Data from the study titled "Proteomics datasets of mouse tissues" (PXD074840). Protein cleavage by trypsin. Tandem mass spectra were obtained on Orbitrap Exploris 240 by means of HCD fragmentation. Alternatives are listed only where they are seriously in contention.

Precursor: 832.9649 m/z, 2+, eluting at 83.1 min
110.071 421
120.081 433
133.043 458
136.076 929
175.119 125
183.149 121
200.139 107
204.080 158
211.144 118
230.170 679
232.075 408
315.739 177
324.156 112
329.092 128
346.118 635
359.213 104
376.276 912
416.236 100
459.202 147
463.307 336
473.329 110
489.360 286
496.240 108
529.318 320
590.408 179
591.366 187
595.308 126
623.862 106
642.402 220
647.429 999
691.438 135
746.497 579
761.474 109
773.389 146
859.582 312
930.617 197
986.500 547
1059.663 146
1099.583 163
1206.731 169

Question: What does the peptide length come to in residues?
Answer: 13 residues in total.

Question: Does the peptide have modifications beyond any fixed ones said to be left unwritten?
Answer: Yes. The peptide carries the following: carbamidomethylation on C1 and a TMT 6/10/11-plex tag on K13.

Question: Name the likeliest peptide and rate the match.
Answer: C(cam)ANLFEALVGTLK(tmt)
Match confidence: 99%

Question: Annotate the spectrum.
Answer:
| m/z | ion |
|---|---|
| 120.081 | immonium F |
| 133.043 | a_1 |
| 204.080 | a_2 |
| 230.170 | cleaved tag |
| 232.075 | b_2 |
| 329.092 | b_3-NH3 |
| 346.118 | b_3 |
| 376.276 | y_1 |
| 459.202 | b_4 |
| 489.360 | y_2 |
| 590.408 | y_3 |
| 647.429 | y_4 |
| 746.497 | y_5 |
| 859.582 | y_6 |
| 930.617 | y_7 |
| 1059.663 | y_8 |
| 1206.731 | y_9 |

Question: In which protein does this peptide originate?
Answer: Costars family protein ABRACL (Abracl, Q4KML4), residues 39 to 51.